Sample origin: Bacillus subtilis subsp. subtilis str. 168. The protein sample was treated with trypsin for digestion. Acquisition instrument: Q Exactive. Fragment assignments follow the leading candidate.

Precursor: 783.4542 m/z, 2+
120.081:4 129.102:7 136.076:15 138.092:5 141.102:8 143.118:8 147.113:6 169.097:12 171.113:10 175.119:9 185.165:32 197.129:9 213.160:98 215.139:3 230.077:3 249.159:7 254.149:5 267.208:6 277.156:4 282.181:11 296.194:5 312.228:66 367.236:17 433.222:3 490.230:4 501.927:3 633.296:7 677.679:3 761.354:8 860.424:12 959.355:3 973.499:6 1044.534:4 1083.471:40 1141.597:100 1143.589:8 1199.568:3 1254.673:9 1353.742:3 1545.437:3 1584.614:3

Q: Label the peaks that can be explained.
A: y1 +R at 175.119; y6 at 633.296; y7 +Q at 761.354; y8 +V at 860.424; y9 +L at 973.499; y10 +A at 1044.534; y11 +P at 1141.597; y12 +L at 1254.673; y13 +V at 1353.742; b2 +VI at 213.160; b3 +V at 312.228; a2 at 185.165; int PA-CO at 141.102; int PA at 169.097; int LPA at 282.181

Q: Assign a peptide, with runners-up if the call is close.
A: VIVLPALVQGENASR (99%)

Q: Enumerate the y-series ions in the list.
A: y1, y6, y7, y8, y9, y10, y11, y12 and y13.

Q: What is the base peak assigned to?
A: The annotation at m/z 1141.597 is y11, which stands for the last 11 residues (PALVQGENASR), charge 1+.

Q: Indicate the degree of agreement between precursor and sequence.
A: Calculated m/z 783.4541 implies an error of +0.1 ppm.